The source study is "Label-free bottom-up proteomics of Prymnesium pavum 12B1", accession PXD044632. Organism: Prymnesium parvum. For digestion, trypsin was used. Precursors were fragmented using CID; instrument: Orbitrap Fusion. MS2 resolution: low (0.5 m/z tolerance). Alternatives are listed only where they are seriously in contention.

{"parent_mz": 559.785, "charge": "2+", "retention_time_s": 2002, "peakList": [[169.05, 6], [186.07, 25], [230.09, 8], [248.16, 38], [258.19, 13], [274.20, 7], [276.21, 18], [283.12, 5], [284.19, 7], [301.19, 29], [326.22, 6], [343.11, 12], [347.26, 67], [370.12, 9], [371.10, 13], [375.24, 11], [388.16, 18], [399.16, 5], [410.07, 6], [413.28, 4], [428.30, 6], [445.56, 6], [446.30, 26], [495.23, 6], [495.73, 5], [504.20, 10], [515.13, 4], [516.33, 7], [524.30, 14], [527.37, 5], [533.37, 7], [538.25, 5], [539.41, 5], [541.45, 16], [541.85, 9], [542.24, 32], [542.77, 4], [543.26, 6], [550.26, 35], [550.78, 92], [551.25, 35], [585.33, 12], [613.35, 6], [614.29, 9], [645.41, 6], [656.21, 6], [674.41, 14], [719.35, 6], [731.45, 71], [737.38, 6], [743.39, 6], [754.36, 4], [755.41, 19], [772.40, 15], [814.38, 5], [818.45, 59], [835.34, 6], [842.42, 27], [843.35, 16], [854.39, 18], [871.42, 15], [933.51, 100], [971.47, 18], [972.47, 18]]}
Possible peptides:
1) ANDSGDLVVTK | confident, 99%
Mods: none
Bonds covered: 8 of 10
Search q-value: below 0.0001
Observed mass: 1117.555 Da
Order not fixed by the main ion series: D6-L7, T10-K11
Ions assigned:
* 248.16 = y2
* 347.26 = y3
* 446.30 = y4
* 674.41 = y6
* 731.45 = y7
* 818.45 = y8
* 933.51 = y9
* 524.30 = y10²⁺
* 186.07 = b2
* 301.19 = b3
* 388.16 = b4
* 772.40 = b8
* 871.42 = b9
* 230.09 = y2-H2O
* 428.30 = y4-H2O
* 541.45 = y5-H2O
* 169.05 = b2-NH3
* 283.12 = b3-H2O
* 284.19 = b3-NH3
* 370.12 = b4-H2O
* 371.10 = b4-NH3
* 542.24 = b6-H2O
* 656.21 = b7-NH3
* 754.36 = b8-H2O
* 755.41 = b8-NH3
* 854.39 = b9-NH3
* 550.78 = precursor-H2O²⁺